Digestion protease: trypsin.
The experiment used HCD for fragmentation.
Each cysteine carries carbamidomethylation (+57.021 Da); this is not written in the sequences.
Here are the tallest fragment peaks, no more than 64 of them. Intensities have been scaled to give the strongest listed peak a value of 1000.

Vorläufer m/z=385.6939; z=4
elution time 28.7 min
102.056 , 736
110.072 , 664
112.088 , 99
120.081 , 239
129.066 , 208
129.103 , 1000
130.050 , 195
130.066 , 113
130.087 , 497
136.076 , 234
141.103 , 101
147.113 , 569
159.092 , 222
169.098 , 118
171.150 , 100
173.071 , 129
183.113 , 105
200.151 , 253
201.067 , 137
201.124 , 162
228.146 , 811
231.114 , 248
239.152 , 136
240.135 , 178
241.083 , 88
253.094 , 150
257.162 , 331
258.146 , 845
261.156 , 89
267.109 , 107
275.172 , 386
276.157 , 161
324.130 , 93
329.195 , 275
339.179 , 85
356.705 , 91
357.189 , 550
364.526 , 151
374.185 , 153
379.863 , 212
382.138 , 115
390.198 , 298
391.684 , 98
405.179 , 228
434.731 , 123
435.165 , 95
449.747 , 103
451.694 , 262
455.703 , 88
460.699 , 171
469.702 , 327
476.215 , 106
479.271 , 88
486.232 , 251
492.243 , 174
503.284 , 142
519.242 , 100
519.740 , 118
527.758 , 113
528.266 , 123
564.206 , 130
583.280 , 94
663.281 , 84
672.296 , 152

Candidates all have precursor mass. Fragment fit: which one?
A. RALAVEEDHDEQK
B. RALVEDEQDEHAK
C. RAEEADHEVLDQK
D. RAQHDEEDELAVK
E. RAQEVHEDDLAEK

Best fit: C
Totals of matched b and y ions: 4 for A, 2 for B, 14 for C, 2 for D and 3 for E.

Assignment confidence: 0.99
Matched peaks: y1-H2O at 129.103, y2-NH3 at 258.146, b2 at 228.146, E immonium at 102.056, H immonium at 110.072, y1 at 147.113, b3 at 357.189, y1-NH3 at 130.087, y2 at 275.172, y2-H2O at 257.162, b8++ at 469.702, y3 at 390.198, a3 at 329.195, a2 at 200.151, b4 at 486.232, b7++ at 405.179, y8++ at 492.243, b8-H2O++ at 460.699, b6 at 672.296, internal DH at 253.094, y4 at 503.284, y7++ at 434.731, b9++ M+1 at 519.740, internal DHE at 382.138, y9++ at 527.758, internal HE at 267.109, b9++ at 519.242, R-NH3 immonium at 112.088, y10-H2O++ at 583.280, internal ADH at 324.130, b3-H2O at 339.179